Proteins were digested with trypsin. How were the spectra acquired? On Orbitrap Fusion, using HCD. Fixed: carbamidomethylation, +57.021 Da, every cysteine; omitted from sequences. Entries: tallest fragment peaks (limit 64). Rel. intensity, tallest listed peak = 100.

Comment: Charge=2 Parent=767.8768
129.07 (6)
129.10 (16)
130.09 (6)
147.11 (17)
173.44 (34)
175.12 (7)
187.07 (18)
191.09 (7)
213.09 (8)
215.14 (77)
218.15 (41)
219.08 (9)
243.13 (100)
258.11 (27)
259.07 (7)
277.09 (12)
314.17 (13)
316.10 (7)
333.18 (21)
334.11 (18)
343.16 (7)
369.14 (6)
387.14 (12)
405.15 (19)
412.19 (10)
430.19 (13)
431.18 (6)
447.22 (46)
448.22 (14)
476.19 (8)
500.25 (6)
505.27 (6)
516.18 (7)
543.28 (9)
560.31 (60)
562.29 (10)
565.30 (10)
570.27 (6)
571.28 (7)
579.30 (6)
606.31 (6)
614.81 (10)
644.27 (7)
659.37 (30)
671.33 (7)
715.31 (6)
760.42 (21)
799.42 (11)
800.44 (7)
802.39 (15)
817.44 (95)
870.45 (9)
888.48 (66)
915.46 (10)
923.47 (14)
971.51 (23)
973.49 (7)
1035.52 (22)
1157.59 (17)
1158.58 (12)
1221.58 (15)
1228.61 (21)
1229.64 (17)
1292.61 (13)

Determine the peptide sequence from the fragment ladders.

For the precursor at m/z 767.8768 in charge state 2+, the neutral mass is 1533.739 Da.

In the y series, reading runs from the C-terminus and begins at water plus a proton (19.018):
y1 147.11: +128.09 = K
y2 218.15: +71.04 = A
y3 333.18: +115.03 = D
y4 447.22: +114.04 = N
y5 560.31: +113.09 = L/I
y6 659.37: +99.06 = V
y7 760.42: +101.05 = T
y8 817.44: +57.02 = G
y9 888.48: +71.04 = A
y10 1035.52: +147.04 = M(+15.99)
y ion 1221.58: +186.06 = a gap consistent with W, or A + D, or E + G
y ion 1292.61: +71.03 = A
Subtracting the last y ion from MH+: 242.14 = a gap consistent with E + L/I, or K + N

The b ladder begins at 1.007 (a proton) and is read from the N-terminus:
b2 243.13: +242.12 = a gap consistent with E + L/I, or K + N
b3 314.17: +71.04 = A

These steps get as far as [gap 242.12]A[gap 186.06]M[Oxidation]AGTVLNDAK, leaving the gaps open. Any L could be I.

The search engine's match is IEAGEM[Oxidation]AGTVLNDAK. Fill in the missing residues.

242.12 Da is IE, whose residues add up to 242.127.
186.06 Da is GE, whose residues add up to 186.064.
Calculated mass 1533.734 Da; observed 1533.739 Da.

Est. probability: 0.99
Fragment assignments: 243.13 is b2, 817.44 is y8, 215.14 is a2, 888.48 is y9, 560.31 is y5, 447.22 is y4, 218.15 is y2, 659.37 is y6, 258.11 is internal EAG, 971.51 is y10-CH4SO, 1035.52 is y10, 333.18 is y3, 1228.61 is y13-CH4SO, 760.42 is y7, 405.15 is internal AGEM[Oxidation], 334.11 is internal GEM[Oxidation], 187.07 is internal GE, 147.11 is y1, 129.10 is y1-H2O, 1221.58 is y12, 314.17 is b3, 1292.61 is y13, 430.19 is y4-NH3, 277.09 is internal EM[Oxidation], 799.42 is y8-H2O, 543.28 is y5-NH3, 219.08 is internal M[Oxidation]A, 191.09 is internal M[Oxidation]A-CO, 343.16 is internal LND, 259.07 is internal EM[Oxidation]-H2O, 316.10 is internal GEM[Oxidation]-H2O, 130.09 is y1-NH3, 129.07 is internal AG